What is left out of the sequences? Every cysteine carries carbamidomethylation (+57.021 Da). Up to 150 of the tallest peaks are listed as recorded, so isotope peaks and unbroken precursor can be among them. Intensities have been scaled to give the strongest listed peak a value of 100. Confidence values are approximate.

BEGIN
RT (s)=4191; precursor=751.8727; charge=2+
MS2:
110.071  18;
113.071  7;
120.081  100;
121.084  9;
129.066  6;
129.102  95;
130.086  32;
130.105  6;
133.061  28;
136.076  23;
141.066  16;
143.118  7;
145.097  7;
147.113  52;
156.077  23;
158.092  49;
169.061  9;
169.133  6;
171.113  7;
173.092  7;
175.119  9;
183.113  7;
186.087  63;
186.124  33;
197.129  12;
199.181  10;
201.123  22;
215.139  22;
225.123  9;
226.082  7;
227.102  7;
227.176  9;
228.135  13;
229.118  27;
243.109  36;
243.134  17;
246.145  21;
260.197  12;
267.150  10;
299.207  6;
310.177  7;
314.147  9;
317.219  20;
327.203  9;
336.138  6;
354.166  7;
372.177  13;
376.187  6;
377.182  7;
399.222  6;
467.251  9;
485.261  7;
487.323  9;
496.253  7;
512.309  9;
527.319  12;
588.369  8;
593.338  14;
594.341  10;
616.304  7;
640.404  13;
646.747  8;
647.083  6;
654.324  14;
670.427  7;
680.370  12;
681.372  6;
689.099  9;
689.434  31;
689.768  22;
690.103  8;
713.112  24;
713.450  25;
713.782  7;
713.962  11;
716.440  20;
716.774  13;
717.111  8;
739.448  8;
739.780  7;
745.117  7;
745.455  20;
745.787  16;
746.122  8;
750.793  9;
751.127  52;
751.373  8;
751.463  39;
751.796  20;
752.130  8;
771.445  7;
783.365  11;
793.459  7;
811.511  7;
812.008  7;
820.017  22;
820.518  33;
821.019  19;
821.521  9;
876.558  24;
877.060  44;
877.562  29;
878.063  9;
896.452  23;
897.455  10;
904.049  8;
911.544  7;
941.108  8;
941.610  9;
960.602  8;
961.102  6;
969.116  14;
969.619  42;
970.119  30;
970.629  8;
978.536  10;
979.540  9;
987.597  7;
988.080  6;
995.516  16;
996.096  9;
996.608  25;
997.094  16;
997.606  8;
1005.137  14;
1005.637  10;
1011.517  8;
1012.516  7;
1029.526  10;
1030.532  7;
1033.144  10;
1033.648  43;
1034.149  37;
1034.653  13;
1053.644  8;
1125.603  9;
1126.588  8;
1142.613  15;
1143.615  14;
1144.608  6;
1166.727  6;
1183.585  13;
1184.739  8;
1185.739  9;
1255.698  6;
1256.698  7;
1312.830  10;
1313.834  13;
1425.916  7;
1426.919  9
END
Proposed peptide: ATFGMVLEGTWYK
Confidence: 0.99
Modified residues: none
Error: +2.2 ppm
Backbone bonds with an ion: 10 of 12
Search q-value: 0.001
Measured neutral mass: 1501.731 Da
Order not fixed by the main ion series: A1-T2, G9-T10
Assigned peaks: 120.081 [immonium F], 121.084 [immonium F 13C], 129.102 [y1-H2O], 130.086 [y1-NH3], 130.105 [y1-H2O 13C], 136.076 [immonium Y], 145.097 [a2], 147.113 [y1], 173.092 [b2], 310.177 [y2], 377.182 [b4], 496.253 [y3], 654.324 [y5], 783.365 [y6], 896.452 [y7], 897.455 [y7 13C], 995.516 [y8], 1183.585 [y10]

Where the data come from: Protein digestion was performed with trypsin. MS/MS on Orbitrap Exploris 480, fragmentation by HCD.